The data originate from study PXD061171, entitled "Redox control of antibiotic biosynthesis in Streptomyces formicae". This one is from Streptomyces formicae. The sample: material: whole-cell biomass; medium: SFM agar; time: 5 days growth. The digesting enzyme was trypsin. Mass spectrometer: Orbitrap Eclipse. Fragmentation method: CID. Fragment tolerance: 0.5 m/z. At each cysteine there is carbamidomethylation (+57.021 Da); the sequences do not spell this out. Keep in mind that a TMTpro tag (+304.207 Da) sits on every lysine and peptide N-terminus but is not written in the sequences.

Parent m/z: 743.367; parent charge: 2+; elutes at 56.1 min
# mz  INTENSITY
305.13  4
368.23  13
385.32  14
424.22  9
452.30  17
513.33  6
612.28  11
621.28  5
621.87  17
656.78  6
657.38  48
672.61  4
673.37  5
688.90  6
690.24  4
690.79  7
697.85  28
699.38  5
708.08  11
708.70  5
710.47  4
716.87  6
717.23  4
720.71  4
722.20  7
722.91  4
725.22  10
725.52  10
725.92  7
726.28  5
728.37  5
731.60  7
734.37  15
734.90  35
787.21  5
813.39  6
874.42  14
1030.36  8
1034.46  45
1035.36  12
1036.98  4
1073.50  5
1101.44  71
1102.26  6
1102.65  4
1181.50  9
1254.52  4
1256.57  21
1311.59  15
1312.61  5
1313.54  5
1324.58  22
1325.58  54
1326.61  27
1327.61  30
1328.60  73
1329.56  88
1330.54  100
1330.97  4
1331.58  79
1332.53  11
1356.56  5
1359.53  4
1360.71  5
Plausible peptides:
- FCSNCGAPLR [99%]
Modifications: only the fixed ones; Molecular formula: C56[13C]7H101N17[15N]2O18S2; Bond coverage: 8 of 9; Precursor neutral mass: 1484.719 Da
Interpreted peaks: y3-NH3 (368.23) | y3 (385.32) | a1 (424.22) | b1 (452.30) | y5 (513.33) | b2 (612.28) | y6 (673.37) | b3 (699.38) | p-H2O++ (734.37) | b4 (813.39) | y8 (874.42) | b6 (1030.36) | y9 (1034.46) | y9 isotope (1035.36) | a7 (1073.50) | b7 (1101.44) | b7 isotope (1102.26) | b8-NH3 (1181.50) | b9 (1311.59) | b9 isotope (1312.61)